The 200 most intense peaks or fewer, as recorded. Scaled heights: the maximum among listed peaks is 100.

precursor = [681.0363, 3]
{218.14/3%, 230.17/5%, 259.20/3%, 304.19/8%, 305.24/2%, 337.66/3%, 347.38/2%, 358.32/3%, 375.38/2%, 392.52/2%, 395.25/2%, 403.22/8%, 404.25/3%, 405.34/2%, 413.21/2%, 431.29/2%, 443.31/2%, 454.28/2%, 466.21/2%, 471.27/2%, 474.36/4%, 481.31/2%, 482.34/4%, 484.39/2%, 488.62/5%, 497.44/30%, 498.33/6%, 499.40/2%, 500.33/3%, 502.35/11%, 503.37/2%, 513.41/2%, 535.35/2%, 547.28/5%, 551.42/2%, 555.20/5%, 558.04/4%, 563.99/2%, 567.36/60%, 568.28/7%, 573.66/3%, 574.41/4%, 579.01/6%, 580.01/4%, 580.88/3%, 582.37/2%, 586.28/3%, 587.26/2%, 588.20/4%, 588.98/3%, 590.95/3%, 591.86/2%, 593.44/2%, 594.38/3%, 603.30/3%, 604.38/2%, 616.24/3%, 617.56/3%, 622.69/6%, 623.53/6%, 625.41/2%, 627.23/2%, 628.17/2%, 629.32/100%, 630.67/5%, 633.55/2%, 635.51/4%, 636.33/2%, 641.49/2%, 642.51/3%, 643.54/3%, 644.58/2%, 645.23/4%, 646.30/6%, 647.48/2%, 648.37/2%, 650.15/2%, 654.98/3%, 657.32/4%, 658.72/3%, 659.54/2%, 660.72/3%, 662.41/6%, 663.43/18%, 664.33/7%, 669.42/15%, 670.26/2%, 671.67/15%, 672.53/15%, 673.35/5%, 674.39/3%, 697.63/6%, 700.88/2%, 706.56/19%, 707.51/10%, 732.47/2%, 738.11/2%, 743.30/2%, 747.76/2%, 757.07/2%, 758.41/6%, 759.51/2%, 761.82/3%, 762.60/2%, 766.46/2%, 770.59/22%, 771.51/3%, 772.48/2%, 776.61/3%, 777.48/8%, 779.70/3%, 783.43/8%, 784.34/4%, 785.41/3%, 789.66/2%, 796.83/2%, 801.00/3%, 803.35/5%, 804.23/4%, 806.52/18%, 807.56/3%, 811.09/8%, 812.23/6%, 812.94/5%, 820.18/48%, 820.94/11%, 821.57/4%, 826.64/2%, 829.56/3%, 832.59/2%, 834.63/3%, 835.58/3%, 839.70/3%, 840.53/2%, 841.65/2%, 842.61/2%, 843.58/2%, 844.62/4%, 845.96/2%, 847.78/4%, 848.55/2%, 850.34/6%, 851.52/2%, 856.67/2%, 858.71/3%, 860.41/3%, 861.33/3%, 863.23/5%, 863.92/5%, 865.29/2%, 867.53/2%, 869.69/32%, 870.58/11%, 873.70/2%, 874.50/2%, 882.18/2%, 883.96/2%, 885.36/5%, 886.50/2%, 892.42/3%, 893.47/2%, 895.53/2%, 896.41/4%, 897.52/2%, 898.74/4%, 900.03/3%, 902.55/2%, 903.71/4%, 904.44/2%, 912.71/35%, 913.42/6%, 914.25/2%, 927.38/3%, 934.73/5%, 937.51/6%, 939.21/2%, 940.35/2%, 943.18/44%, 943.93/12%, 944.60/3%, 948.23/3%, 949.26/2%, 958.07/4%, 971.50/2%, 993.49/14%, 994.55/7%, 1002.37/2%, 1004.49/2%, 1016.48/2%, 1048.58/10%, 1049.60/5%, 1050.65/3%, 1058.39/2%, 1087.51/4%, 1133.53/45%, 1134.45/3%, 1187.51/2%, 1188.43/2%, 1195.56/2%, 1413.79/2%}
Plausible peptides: {"GVFVVKPGTYPLNNHAEAK": "near certain, 99%"}
Modified residues: none | Formula: C94H145N25O26 | Calculated monoisotopic mass: 2040.0793 Da | Error: +3.8 ppm | Share of listed intensity explained: 38% | Cleavages seen: 10 of 18 | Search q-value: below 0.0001 | Precursor neutral mass: 2040.087 Da
Matched peaks: 629.32 (y11^2 or y17^3), 820.18 (y15^2), 943.18 (y17^2), 912.71 (b17^2), 869.69 (y16^2), 497.44 (y9^2), 770.59 (y14^2), 706.56 (y13^2), 669.42 (y6), 993.49 (y9), 502.35 (b5), 1048.58 (b10), 811.09 (y15-H2O^2), 783.43 (y7), 304.19 (b3), 403.22 (b4), 994.55 (y9+i), 1049.60 (b10+i), 896.41 (y8), 784.34 (y7+i), 218.14 (y2), 670.26 (y6+i), 503.37 (b5+i), 897.52 (y8+i)

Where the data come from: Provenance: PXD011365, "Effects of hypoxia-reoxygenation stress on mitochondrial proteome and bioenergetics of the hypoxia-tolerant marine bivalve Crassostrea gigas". Species sampled: Magallana gigas. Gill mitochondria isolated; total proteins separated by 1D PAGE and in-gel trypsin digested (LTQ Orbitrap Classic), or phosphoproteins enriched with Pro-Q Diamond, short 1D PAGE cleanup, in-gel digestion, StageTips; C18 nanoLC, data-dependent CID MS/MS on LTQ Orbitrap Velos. Conditions of this sample: material: gill mitochondria; extract: phosphoprotein-enriched mitochondrial proteins. Peptides were produced with trypsin as the protease. Fragment m/z values are accurate only to about 0.5.